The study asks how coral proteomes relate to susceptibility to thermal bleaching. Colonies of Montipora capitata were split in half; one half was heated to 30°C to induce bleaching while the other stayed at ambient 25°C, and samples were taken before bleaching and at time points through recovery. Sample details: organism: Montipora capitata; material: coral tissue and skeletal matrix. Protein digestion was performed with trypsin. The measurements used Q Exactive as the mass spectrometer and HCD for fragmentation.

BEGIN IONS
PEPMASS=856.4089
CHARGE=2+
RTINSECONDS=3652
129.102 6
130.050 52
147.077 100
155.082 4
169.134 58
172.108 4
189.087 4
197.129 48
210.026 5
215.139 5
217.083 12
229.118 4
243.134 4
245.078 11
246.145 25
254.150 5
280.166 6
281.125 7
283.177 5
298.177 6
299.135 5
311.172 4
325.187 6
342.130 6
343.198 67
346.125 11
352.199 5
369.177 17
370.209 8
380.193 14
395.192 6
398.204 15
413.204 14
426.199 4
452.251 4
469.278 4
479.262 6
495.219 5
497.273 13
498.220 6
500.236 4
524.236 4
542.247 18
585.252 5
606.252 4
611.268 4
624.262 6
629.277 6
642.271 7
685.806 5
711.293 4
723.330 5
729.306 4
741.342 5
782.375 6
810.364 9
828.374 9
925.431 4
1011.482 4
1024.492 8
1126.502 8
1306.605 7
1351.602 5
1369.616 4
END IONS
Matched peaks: 215.139 is a2, 243.134 is b2, 685.806 is y12++, 782.375 is y7, 1011.482 is y9, 1024.492 is b10-CH4SO, 1126.502 is y10, 1306.605 is y12-CH4SO
Hits:
* ELVPM[+15.9949]DTQASFQSSR (less likely)
Precursor neutral mass: 1710.803 Da